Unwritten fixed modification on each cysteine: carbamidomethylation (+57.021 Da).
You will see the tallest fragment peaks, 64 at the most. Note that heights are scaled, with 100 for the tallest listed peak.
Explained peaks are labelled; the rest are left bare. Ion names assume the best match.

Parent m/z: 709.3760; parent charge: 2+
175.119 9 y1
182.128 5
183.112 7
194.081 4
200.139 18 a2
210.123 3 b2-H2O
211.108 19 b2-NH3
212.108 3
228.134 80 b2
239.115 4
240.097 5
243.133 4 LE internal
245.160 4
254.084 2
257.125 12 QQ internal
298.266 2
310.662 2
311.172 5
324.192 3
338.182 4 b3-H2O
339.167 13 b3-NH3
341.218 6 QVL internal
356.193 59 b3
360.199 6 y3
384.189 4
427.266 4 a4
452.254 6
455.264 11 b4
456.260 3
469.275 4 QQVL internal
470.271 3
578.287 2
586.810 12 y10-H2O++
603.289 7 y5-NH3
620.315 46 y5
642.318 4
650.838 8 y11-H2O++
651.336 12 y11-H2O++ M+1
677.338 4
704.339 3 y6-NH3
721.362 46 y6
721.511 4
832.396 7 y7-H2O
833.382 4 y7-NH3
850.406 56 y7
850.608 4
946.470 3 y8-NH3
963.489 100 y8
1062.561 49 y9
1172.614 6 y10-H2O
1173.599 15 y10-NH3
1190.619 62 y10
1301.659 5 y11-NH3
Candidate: VQQVLETPYGQR (confident)
Elemental formula: C62H100N18O20 | Calculated mass: 1416.7361 Da | Precursor mass error: +0.9 ppm | Intensity explained: 90% | Bonds covered: 8 of 11 | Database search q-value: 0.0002 | Protein: Perilipin (RvY_08741-1, A0A1D1VBK7) | Order taken from the database: V1-Q2, P8-Y9, G10-Q11

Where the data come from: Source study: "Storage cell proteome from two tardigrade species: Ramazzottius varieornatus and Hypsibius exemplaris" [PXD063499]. Species in the dataset: Ramazzottius varieornatus and Hypsibius exemplaris. The protein sample was treated with trypsin for digestion. Tandem mass spectra were obtained on Orbitrap Exploris 480 by means of HCD fragmentation.